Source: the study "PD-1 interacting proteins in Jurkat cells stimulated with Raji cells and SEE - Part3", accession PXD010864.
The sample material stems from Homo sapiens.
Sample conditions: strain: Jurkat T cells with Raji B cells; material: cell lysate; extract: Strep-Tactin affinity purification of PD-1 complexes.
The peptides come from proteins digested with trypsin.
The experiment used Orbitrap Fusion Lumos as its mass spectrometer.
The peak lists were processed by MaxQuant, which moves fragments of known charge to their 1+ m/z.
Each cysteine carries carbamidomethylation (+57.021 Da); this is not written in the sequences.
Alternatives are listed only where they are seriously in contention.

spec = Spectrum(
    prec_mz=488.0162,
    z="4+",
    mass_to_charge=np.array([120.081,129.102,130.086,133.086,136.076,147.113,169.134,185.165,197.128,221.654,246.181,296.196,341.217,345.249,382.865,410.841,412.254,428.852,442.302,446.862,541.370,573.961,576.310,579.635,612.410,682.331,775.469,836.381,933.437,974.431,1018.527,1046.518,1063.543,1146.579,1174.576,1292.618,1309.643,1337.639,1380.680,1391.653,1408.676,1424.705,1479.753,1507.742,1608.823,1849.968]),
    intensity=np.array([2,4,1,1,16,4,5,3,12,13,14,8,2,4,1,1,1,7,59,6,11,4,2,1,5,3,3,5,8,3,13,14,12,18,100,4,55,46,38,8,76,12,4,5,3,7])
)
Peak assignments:
- 147.113: y(1)
- 246.181: y(2)
- 345.249: y(3)
- 442.302: y(4)
- 221.654: y(4)++
- 541.370: y(5)
- 612.410: y(6)
- 775.469: y(7)
- 1424.705: y(13)
- 1608.823: y(15)
- 1849.968: y(17)
- 341.217: b(3)
- 412.254: b(4)
- 836.381: b(8)
- 933.437: b(9)
- 1046.518: b(10)
- 1174.576: b(11)
- 1337.639: b(12)
- 1408.676: b(13)
- 1507.742: b(14)
- 129.102: y(1)-H2O
- 130.086: y(1)-NH3
- 1391.653: b(13)-NH3
- 185.165: a(2)
- 1018.527: a(10)
- 1146.579: a(11)
- 1309.643: a(12)
- 1380.680: a(13)
- 1479.753: a(14)
- 169.134: internal VP-CO
- 197.128: internal VP
- 296.196: internal VPV
- 136.076: imm. Y
ID: VLQALGSEPIQYAVPVVK, carrying a calcium ion in place of two protons (+37.947 Da) at an undetermined site 0.90
Precursor neutral mass: 1948.036 Da